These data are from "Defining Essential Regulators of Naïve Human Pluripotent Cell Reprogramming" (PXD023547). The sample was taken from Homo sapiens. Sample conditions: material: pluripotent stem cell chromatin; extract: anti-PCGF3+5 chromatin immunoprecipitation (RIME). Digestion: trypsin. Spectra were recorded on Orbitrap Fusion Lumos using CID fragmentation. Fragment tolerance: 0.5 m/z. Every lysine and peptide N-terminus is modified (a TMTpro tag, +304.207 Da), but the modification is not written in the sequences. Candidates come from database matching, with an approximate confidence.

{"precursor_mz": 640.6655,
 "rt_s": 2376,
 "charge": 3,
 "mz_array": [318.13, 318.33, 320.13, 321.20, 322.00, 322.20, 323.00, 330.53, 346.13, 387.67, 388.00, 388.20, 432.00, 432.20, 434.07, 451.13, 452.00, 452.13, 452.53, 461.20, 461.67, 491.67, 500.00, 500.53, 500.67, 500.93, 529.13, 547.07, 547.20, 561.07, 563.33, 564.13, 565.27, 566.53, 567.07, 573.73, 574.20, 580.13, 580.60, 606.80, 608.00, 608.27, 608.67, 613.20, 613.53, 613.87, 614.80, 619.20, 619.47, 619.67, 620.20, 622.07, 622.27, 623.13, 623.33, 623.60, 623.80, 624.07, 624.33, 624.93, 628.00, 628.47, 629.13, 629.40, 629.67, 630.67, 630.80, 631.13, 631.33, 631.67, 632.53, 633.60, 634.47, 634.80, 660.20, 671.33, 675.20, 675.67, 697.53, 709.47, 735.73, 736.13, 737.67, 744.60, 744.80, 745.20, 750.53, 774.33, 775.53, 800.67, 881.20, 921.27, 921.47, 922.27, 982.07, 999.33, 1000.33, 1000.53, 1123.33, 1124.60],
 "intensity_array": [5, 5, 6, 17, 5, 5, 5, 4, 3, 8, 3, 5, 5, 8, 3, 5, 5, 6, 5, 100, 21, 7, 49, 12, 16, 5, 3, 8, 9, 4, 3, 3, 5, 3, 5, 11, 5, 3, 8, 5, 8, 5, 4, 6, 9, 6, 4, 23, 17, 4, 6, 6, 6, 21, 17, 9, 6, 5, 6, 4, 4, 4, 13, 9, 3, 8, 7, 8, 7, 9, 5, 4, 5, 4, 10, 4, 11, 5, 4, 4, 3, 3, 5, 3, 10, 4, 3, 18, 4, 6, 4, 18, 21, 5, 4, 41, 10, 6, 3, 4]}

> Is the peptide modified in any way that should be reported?
Yes. Modification entry: oxidation on M5.

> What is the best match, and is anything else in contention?
EILNM[+15.9949]PNLNEEQR
Reliability: 0.99

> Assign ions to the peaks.
b4(2+) = 387.67, y3 = 432.20, b1 = 434.07, b5(2+) = 461.20, y8(2+) = 500.00, b2 = 547.20, y4 = 561.07, y9(2+) = 573.73, b8(2+) = 623.13, y10(2+) = 631.13, b3 = 660.20, y5 = 675.20, b10(2+) = 744.80, b4 = 774.33, b5 = 921.47, y8 = 999.33, y8 13C = 1000.33

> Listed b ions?
b1, b2, b3, b4, b5, b8 and b10.